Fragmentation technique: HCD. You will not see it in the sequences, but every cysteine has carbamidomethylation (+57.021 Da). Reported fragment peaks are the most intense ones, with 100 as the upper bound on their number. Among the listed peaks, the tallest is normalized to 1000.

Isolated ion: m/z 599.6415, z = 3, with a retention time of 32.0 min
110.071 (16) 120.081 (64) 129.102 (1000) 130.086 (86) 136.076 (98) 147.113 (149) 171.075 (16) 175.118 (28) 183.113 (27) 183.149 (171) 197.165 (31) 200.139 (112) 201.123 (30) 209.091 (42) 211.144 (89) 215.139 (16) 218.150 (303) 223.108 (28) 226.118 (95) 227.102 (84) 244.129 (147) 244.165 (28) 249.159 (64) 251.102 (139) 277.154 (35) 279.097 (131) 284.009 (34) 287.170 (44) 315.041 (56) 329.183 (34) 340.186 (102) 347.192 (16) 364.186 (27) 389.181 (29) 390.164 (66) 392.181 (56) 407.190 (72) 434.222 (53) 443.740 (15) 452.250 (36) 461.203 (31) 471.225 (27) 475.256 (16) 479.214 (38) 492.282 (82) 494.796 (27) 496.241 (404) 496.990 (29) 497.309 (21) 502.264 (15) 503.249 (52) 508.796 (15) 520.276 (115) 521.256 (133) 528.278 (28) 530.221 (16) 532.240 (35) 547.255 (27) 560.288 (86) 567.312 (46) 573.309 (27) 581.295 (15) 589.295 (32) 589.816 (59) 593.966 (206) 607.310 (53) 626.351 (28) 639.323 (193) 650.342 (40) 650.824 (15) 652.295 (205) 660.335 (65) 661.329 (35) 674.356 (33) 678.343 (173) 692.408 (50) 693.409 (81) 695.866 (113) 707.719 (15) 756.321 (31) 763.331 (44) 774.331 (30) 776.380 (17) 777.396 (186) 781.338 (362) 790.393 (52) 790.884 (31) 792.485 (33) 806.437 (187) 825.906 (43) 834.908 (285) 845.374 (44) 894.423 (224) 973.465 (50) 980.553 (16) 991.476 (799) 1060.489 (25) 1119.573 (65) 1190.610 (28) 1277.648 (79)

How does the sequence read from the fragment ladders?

From precursor m/z 599.6415 and charge 3+, the neutral mass comes to 1795.903 Da.

Reading from the C-terminal end, the y series starts at water plus a proton (19.018):
y1 147.113: +128.095 = K
y2 218.150: +71.037 = A
y3 347.192: +129.042 = E
y4 434.222: +87.030 = S
y5 521.256: +87.034 = S
y6 652.295: +131.039 = M
y7 781.338: +129.043 = E
y8 894.423: +113.085 = L/I
y9 991.476: +97.053 = P
y10 1119.573: +128.097 = K
y11 1190.610: +71.037 = A
y12 1277.648: +87.038 = S
Intact peptide (MH+) less the final y ion: 519.26 = an unread stretch

Start at 1.007 (a proton) and follow the b series from the N-terminus:
b2 244.129: +243.122 = a gap that may be D + K, or R + S (this step gives no order)
b3 407.190: +163.061 = Y
b4 520.276: +113.086 = L/I
b5 607.310: +87.034 = S
b6 678.343: +71.033 = A
b7 806.437: +128.094 = K

That gives (243.122 Da)YLSAKPLEMSSEAK; these steps do not settle the rest. L = Leu or Ile.

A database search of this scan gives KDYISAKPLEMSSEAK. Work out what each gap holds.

243.122 Da is KD, whose residues add up to 243.122.
The peptide's calculated mass is 1795.903 Da.

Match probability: 99%
Identified fragments: y1-H2O 129.10 | y1-NH3 130.09 | immonium Y 136.08 | y1 147.11 | PL-CO internal 183.15 | y2-H2O 200.14 | y2-NH3 201.12 | PL internal 211.14 | y2 218.15 | b2-H2O 226.12 | b2-NH3 227.10 | b2 244.13 | YI-CO internal 249.16 | DY-CO internal 251.10 | YI internal 277.15 | DY internal 279.10 | SAK internal 287.17 | y3-H2O 329.18 | PLE internal 340.19 | y3 347.19 | YIS internal 364.19 | b3-H2O 389.18 | b3-NH3 390.16 | DYI internal 392.18 | b3 407.19 | y4 434.22 | b8-NH3^2 443.74 | b8^2 452.25 | LEMS internal 461.20 | PLEM internal 471.23 | DYIS internal 479.21 | a4 492.28 | y9^2 496.24 | b4-H2O 502.26 | b4-NH3 503.25 | b9^2 508.80 | b4 520.28 | y5 521.26 | y10^2 560.29 | b10^2 573.31 | b5-H2O 589.30 | precursor-NH3^3 593.97 | b5 607.31 | y12^2 639.32 | y6 652.30 | b6-H2O 660.34 | b6 678.34 | y13^2 695.87 | y7-H2O 763.33 | y14^2 777.40 | y7 781.34 | b14^2 790.39 | b7 806.44 | b15^2 825.91 | y15^2 834.91 | y8 894.42 | y9-H2O 973.47 | y9 991.48 | y10 1119.57 | y11 1190.61 | y12 1277.65